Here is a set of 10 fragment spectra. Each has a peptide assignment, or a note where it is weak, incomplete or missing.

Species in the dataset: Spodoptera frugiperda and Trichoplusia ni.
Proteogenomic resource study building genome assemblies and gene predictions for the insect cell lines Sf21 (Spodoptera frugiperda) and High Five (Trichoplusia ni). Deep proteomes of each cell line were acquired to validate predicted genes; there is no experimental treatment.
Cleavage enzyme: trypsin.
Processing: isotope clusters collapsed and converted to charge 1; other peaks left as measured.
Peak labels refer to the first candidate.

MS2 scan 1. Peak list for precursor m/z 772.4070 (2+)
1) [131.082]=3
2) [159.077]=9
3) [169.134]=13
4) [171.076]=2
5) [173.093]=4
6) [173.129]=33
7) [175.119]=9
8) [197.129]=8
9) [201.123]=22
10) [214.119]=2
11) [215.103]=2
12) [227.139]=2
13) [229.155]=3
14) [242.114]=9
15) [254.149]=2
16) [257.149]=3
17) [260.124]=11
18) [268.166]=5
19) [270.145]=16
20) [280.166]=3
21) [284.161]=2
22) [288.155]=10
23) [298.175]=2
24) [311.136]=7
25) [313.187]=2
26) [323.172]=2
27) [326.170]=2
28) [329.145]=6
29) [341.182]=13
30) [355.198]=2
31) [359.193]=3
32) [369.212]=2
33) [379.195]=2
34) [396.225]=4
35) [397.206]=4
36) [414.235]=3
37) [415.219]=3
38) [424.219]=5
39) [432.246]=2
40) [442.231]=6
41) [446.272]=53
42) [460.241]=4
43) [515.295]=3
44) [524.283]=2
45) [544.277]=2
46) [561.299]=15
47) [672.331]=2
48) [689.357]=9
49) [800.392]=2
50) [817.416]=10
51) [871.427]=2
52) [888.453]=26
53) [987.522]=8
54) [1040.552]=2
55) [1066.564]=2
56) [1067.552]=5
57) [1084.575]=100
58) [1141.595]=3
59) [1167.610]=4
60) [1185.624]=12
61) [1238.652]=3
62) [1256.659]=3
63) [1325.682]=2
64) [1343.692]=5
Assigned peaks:
175.119 y1
446.272 y4
561.299 y5
689.357 y6
817.416 y7
888.453 y8
987.522 y9
1084.575 y10
1185.624 y11
1256.659 y12
1343.692 y13
201.123 b2
288.155 b3
359.193 b4
460.241 b5
544.277 y5-NH3
672.331 y6-NH3
800.392 y7-NH3
871.427 y8-NH3
1066.564 y10-H2O
1067.552 y10-NH3
1167.610 y11-H2O
1238.652 y12-H2O
1325.682 y13-H2O
270.145 b3-H2O
341.182 b4-H2O
442.231 b5-H2O
173.129 a2
432.246 a5
131.082 internal SA-CO
159.077 internal SA
169.134 internal PV-CO
173.093 internal AT
197.129 internal PV
242.114 internal SAT-H2O
260.124 internal SAT
268.166 internal PVA
280.166 internal TPV-H2O
298.175 internal TPV
369.212 internal ATPV
396.225 internal PVAQ
524.283 internal PVAQQ
Proposed peptides: {"SLSATPVAQQN(+0.98)GTLR": "98%"}
Formula: C64H110N20O24
Cleavages seen: 11 of 14
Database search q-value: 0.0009

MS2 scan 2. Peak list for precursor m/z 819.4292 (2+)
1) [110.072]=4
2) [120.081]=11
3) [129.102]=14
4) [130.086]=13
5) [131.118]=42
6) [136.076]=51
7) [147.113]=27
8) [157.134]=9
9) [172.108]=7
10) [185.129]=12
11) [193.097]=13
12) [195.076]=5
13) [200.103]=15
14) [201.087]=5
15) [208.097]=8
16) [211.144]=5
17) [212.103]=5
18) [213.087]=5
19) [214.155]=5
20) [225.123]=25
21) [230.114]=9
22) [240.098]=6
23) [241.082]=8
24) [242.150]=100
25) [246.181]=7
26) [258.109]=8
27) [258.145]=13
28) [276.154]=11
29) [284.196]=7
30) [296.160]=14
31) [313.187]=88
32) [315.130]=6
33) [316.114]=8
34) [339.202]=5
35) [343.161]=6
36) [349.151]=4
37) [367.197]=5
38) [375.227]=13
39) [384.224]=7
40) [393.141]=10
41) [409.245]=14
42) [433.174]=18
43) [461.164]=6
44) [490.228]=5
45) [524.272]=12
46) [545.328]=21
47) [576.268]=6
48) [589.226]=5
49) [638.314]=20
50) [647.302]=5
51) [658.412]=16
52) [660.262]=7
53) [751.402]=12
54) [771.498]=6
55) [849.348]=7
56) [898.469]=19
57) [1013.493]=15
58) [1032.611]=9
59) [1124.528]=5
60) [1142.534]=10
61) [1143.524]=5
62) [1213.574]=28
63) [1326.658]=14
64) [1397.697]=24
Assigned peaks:
147.113 y1
276.154 y2
375.227 y3
545.328 y5
658.412 y6
771.498 y7
1032.611 y9
258.109 b2
315.130 b3
129.102 y1-H2O
130.086 y1-NH3
258.145 y2-H2O
240.098 b2-H2O
241.082 b2-NH3
461.164 b4-NH3
589.226 b5-NH3
660.262 b6-NH3
849.348 b7-H2O
230.114 a2
284.196 internal IIG
349.151 internal GYQ
136.076 Y immonium
Proposed peptides: {"QEGYQAW(+3.99)IIGIVEK": "90%"}
Formula: C75H116N18O23
Cleavages seen: 9 of 13
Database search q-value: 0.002

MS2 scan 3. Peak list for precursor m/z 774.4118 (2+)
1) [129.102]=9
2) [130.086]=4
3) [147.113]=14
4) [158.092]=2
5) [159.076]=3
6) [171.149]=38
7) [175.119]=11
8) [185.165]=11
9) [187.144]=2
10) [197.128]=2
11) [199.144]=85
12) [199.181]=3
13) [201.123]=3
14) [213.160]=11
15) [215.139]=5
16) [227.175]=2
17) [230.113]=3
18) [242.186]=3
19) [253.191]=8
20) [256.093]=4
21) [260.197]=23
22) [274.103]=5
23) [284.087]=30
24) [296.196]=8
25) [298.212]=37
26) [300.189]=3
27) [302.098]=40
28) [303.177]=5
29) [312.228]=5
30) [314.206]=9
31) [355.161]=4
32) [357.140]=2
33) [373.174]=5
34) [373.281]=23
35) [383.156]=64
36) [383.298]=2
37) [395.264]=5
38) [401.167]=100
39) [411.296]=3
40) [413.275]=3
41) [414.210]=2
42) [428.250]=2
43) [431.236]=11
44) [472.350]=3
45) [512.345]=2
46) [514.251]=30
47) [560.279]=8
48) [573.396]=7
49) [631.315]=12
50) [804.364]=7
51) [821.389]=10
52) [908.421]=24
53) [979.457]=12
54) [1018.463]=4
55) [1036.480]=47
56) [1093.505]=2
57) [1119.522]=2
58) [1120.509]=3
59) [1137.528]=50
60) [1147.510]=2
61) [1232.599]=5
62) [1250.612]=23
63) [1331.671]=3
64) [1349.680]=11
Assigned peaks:
175.119 y1
303.177 y2
431.236 y3
560.279 y4
631.315 y5
821.389 y6
908.421 y7
979.457 y8
1036.480 y9
1137.528 y10
1250.612 y11
1349.680 y12
199.144 b2
298.212 b3
411.296 b4
512.345 b5
158.092 y1-NH3
414.210 y3-NH3
804.364 y6-NH3
1018.463 y9-H2O
1119.522 y10-H2O
1120.509 y10-NH3
1232.599 y11-H2O
1331.671 y12-H2O
171.149 a2
383.298 a4
159.076 internal TG
185.165 internal VL-CO
187.144 internal LT-CO
197.128 internal LT-H2O
213.160 internal VL
215.139 internal LT
230.113 internal TGA
296.196 internal VLT-H2O
312.228 internal VVL
314.206 internal VLT
413.275 internal VVLT
Proposed peptides: {"VVVLTGASW(+3.99)AEQQR": "90%"}
Formula: C67H110N20O22
Cleavages seen: 12 of 13
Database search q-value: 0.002
Protein's organism: Spodoptera frugiperda

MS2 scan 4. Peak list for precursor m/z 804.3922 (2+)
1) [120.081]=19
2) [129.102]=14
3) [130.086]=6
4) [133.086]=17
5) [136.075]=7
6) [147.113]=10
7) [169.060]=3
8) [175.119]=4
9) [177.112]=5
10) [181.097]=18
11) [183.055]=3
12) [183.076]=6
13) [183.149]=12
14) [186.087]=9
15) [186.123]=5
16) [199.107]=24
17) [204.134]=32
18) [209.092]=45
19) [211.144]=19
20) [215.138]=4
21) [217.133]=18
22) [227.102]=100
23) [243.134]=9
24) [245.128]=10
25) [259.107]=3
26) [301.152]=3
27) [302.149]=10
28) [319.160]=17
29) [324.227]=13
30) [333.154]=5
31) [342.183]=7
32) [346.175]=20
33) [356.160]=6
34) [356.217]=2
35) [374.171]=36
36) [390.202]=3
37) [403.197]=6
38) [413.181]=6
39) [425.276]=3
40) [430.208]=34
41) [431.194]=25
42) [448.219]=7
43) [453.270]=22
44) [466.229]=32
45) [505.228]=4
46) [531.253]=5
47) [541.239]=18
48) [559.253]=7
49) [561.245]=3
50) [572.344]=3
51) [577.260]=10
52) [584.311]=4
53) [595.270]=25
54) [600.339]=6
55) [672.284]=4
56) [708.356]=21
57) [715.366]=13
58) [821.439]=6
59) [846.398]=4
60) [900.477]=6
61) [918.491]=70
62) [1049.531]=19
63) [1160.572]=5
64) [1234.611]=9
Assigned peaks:
147.113 y1
204.134 y2
319.160 y3
466.229 y4
595.270 y5
708.356 y6
821.439 y7
918.491 y8
1049.531 y9
1234.611 y11
227.102 b2
374.171 b3
431.194 b4
559.253 b5
129.102 y1-H2O
130.086 y1-NH3
186.123 y2-H2O
301.152 y3-H2O
448.219 y4-H2O
577.260 y5-H2O
900.477 y8-H2O
1160.572 y10-NH3
209.092 b2-H2O
356.160 b3-H2O
413.181 b4-H2O
541.239 b5-H2O
672.284 b6-H2O
199.107 a2
346.175 a3
403.197 a4
531.253 a5
183.149 internal PL-CO
186.087 internal GQ
211.144 internal PL
215.138 internal LE-CO
217.133 internal PF-CO
243.134 internal LE
245.128 internal PF
302.149 internal PFG
324.227 internal PLL
333.154 internal FGQ
342.183 internal MPL
356.217 internal LLE
390.202 internal LEF
430.208 internal PFGQ
453.270 internal PLLE
505.228 internal LEFD
561.245 internal PFGQM
600.339 internal PLLEF
715.366 internal PLLEFD
120.081 F immonium
Proposed peptides: {"(+27.99)-TPFGQMPLLEFDGK": "90%"}
Formula: C74H110N16O22S
Cleavages seen: 12 of 13
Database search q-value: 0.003

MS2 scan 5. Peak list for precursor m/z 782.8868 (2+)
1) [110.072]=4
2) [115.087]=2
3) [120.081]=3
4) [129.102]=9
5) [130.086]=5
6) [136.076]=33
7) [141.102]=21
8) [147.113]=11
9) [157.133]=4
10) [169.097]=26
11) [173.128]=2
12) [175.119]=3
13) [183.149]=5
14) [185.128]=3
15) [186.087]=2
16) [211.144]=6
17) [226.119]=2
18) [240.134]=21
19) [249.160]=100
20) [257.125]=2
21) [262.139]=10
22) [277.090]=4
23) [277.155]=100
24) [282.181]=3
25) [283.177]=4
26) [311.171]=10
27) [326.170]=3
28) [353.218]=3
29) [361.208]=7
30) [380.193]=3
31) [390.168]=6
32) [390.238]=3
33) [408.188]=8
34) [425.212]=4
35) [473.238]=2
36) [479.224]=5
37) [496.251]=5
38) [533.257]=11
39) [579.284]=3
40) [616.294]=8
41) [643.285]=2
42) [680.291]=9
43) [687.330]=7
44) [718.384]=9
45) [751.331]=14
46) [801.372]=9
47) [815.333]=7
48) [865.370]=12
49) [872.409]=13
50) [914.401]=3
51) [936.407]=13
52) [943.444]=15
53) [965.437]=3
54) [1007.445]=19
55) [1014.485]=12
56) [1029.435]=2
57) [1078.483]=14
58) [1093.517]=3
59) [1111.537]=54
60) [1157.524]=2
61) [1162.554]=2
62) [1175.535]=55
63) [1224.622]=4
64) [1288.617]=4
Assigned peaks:
147.113 y1
262.139 y2
361.208 y3
533.257 y5
680.291 y6
751.331 y7
865.370 y8
936.407 y9
1007.445 y10
1078.483 y11
1175.535 y12
1288.617 y13
277.155 b2
390.238 b3
129.102 y1-H2O
130.086 y1-NH3
616.294 y6-CH4SO
687.330 y7-CH4SO
801.372 y8-CH4SO
872.409 y9-CH4SO
943.444 y10-CH4SO
1014.485 y11-CH4SO
1111.537 y12-CH4SO
1157.524 y12-H2O
1224.622 y13-CH4SO
249.160 a2
141.102 internal PA-CO
169.097 internal PA
183.149 internal LP-CO
186.087 internal AN
211.144 internal LP
240.134 internal PAA
257.125 internal AAN
282.181 internal LPA
311.171 internal PAAA
353.218 internal LPAA
425.212 internal PAAAN
496.251 internal PAAANA
136.076 Y immonium
Proposed peptides: {"IYLPAAANAM(+15.99)GDVDK": "99%"}
Formula: C68H109N17O23S
Cleavages seen: 12 of 14
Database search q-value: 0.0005
Cleavage: one end was not made by the enzyme

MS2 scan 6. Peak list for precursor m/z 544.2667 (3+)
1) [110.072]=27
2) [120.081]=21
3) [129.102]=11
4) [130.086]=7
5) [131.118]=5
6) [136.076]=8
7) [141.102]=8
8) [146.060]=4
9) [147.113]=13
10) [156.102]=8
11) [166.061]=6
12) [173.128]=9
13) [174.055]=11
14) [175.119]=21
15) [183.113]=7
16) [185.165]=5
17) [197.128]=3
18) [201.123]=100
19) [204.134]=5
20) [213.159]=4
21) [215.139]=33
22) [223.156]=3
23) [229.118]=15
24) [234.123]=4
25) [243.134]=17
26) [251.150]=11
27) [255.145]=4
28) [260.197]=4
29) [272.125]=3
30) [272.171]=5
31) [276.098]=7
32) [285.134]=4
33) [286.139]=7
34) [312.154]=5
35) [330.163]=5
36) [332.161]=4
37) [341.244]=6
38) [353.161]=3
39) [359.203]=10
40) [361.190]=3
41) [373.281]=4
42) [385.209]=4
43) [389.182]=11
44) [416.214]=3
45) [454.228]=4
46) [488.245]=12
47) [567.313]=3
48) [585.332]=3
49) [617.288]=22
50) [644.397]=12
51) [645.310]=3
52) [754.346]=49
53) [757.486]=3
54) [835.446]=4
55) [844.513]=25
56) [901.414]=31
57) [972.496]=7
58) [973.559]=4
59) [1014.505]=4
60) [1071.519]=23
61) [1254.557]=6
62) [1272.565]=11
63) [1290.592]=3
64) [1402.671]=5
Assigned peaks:
175.119 y1
272.171 y2
359.203 y3
488.245 y4
754.346 y6
901.414 y7
1071.519 y9
1402.671 y11
229.118 b2
617.288 b5
1014.505 b8
255.145 y2-NH3
201.123 a2
276.098 internal W(+31.99)G
285.134 internal FH
332.161 internal IW(+31.99)
389.182 internal IW(+31.99)G
110.072 H immonium
120.081 F immonium
Proposed peptides: {"DIIW(+31.99)GLFHEESPR": "90%"}
Formula: C74H107N19O23
Cleavages seen: 10 of 12
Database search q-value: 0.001

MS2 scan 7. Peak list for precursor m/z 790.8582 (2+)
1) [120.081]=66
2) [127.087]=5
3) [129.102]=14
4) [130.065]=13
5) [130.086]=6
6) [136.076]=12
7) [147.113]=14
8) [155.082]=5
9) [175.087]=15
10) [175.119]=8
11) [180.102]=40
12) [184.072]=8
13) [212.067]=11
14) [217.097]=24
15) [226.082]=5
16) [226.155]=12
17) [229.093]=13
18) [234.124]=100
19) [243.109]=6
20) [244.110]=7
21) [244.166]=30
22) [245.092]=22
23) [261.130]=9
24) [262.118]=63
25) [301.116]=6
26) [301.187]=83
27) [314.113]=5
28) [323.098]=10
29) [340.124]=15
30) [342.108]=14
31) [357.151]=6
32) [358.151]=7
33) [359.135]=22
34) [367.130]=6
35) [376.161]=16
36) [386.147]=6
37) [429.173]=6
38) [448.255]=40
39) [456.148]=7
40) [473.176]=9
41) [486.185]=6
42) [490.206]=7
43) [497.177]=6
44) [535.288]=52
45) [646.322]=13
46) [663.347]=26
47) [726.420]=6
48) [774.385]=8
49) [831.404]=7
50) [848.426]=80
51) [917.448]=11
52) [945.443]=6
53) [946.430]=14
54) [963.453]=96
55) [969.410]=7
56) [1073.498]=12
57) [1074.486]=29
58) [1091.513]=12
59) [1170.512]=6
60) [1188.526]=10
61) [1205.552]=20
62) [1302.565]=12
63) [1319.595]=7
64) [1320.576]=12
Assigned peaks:
147.113 y1
244.166 y2
301.187 y3
448.255 y4
535.288 y5
663.347 y6
848.426 y8
963.453 y9
1091.513 y10
1205.552 y11
1319.595 y12
262.118 b2
376.161 b3
490.206 b4
129.102 y1-H2O
130.086 y1-NH3
226.155 y2-H2O
646.322 y6-NH3
774.385 y7-NH3
831.404 y8-NH3
945.443 y9-H2O
946.430 y9-NH3
1073.498 y10-H2O
1074.486 y10-NH3
1188.526 y11-NH3
1302.565 y12-NH3
244.110 b2-H2O
245.092 b2-NH3
358.151 b3-H2O
359.135 b3-NH3
473.176 b4-NH3
234.124 a2
127.087 internal GP-CO
155.082 internal GP
229.093 internal NN
243.109 internal NQ
301.116 internal QN(+0.98)G
357.151 internal NNQ
429.173 internal QN(+0.98)GQ
120.081 F immonium
Proposed peptides: {"NFNNQN(+0.98)GQQSFGPK": "99%"}
Formula: C67H97N21O24
Cleavages seen: 11 of 13
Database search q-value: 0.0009
Protein's organism: Spodoptera frugiperda

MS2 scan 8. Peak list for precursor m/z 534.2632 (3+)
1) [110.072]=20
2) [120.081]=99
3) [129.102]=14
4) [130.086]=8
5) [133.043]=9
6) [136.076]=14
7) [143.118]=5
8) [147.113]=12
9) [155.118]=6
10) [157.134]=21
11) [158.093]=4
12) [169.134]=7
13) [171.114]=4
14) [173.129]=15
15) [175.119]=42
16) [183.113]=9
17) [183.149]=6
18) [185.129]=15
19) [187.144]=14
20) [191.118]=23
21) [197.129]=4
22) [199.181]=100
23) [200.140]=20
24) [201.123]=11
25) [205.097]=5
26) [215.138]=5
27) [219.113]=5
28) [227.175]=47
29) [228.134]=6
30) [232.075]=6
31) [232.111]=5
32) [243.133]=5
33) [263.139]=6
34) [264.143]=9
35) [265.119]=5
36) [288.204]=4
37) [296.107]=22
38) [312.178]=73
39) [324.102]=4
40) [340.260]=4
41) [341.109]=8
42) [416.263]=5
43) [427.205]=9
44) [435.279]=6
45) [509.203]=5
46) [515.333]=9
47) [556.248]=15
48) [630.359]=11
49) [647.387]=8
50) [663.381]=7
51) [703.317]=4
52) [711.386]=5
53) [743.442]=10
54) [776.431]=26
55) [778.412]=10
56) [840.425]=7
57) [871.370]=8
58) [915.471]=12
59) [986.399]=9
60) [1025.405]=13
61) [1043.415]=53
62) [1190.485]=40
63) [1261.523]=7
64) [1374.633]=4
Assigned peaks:
175.119 y1
312.178 y2
427.205 y3
556.248 y4
703.317 y5
986.399 y8
1043.415 y9
1190.485 y10
1261.523 y11
227.175 b2
340.260 b3
158.093 y1-NH3
871.370 y7-H2O
1025.405 y9-H2O
199.181 a2
157.134 internal LA-CO
185.129 internal LA
191.118 internal AF-CO
205.097 internal FG
219.113 internal AF
341.109 internal GD(-18.01)EG
110.072 H immonium
120.081 F immonium
Proposed peptides: {"LLLAFGD(-18.01)EGFEDHR": "50%", "LLLAFGDE(-18.01)GFEDHR": "35%"}

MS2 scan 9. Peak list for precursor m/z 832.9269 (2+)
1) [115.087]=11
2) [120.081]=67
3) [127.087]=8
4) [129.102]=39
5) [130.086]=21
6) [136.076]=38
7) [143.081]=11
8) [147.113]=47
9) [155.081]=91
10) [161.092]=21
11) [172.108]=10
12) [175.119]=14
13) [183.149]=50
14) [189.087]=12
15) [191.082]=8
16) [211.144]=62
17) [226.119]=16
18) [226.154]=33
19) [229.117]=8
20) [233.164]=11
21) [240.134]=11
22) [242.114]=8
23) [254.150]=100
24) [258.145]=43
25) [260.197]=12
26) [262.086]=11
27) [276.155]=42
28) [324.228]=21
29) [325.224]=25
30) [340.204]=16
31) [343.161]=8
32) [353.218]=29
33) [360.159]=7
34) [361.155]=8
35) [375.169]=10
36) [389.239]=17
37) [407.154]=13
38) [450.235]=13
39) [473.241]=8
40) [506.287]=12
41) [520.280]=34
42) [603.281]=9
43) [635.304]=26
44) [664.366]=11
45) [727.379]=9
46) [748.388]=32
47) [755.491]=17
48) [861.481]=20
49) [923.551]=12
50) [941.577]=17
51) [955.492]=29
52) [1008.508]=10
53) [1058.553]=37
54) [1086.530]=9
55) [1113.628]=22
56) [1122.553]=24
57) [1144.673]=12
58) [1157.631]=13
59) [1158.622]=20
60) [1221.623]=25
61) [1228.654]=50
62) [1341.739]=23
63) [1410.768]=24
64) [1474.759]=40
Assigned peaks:
147.113 y1
276.155 y2
389.239 y3
520.280 y4
635.304 y5
748.388 y6
861.481 y7
1008.508 y8
1122.553 y9
1221.623 y10
1474.759 y13
189.087 b2
343.161 b4
129.102 y1-H2O
130.086 y1-NH3
1058.553 y9-CH4SO
1410.768 y13-CH4SO
161.092 a2
258.145 a3
242.114 internal SPG
254.150 internal PGV
353.218 internal PGVV
360.159 internal LDM
361.155 internal VNM(+15.99)
375.169 internal NM(+15.99)I
473.241 internal ILDM
Proposed peptides: {"TSPGVVNM(+15.99)ILDMIEK isolated at M+2": "99%"}
Formula: C71H123N17O24S2
Cleavages seen: 12 of 14
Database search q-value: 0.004

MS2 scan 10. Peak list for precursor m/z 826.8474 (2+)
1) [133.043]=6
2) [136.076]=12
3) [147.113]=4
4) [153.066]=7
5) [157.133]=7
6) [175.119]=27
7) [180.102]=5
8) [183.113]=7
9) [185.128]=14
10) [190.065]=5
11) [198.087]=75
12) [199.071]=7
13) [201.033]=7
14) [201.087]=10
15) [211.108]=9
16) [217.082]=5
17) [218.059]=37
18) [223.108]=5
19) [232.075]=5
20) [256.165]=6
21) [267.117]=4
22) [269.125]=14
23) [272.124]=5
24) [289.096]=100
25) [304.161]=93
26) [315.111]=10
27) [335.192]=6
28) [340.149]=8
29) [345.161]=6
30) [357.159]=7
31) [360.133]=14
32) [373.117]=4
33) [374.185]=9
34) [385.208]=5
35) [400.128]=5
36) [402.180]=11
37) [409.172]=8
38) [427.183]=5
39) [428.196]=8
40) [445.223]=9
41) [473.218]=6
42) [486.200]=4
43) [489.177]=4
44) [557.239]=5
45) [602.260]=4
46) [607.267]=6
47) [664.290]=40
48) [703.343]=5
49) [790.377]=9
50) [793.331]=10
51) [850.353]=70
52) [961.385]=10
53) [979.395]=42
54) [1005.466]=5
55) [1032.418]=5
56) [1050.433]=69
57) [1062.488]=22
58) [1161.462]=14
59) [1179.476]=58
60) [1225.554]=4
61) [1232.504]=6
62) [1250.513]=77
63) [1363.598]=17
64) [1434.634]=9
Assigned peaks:
175.119 y1
304.161 y2
607.267 y5
664.290 y6
793.331 y7
850.353 y8
979.395 y9
1050.433 y10
1179.476 y11
1250.513 y12
1363.598 y13
1434.634 y14
218.059 b2
289.096 b3
402.180 b4
473.218 b5
602.260 b6
961.385 y9-H2O
1032.418 y10-H2O
1161.462 y11-H2O
1232.504 y12-H2O
190.065 a2
374.185 a4
445.223 a5
157.133 internal AL-CO
185.128 internal AL
199.071 internal TD-H2O
201.087 internal AE
217.082 internal TD
232.075 internal C(+57.02)A
256.165 internal ALA
272.124 internal AEA
345.161 internal C(+57.02)AL
385.208 internal ALAE
133.043 C(cam) immonium
Proposed peptides: {"GC(+57.02)ALAEAEGEGSTDER isolated at M+1": "99%"}
Formula: C63H102N20O30S
Cleavages seen: 12 of 15
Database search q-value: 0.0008